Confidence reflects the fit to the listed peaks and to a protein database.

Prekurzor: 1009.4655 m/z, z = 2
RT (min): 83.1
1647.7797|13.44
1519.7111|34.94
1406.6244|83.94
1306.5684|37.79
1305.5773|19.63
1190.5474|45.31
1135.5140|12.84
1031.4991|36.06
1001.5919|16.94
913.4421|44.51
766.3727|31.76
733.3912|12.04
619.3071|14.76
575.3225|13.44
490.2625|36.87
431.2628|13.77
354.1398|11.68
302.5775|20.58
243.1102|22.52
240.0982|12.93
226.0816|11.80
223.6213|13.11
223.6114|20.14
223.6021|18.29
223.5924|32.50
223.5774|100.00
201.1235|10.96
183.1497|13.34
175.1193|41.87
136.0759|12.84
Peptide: NQQQLTDNYFFESVER
Estimated probability: 0.99
Other candidates: none
Share of listed intensity explained: 53%
Bond coverage: 11 of 15
Protein: Phytanoyl-CoA dioxygenase domain-containing protein 1 (KK1_037776, A0A151RE36)
Protein's organism: Cajanus cajan
Annotation: 175.1193 -> y1 +R, 490.2625 -> y4 +SVE, 619.3071 -> y5 +E, 766.3727 -> y6 +F, 913.4421 -> y7 +F, 1190.5474 -> y9 +NY, 1305.5773 -> y10 +D, 1406.6244 -> y11 +T, 1519.7111 -> y12 +L, 1647.7797 -> y13 +Q, 243.1102 -> b2 +NQ, 226.0816 -> b2-NH3, 354.1398 -> b3-NH3, 136.0759 -> immonium Y

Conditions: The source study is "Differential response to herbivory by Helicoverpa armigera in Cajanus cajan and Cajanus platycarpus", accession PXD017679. Origin (species): Cajanus cajan. Sample conditions: material: leaf. The protease used was trypsin. Instrument for these spectra: Q Exactive HF.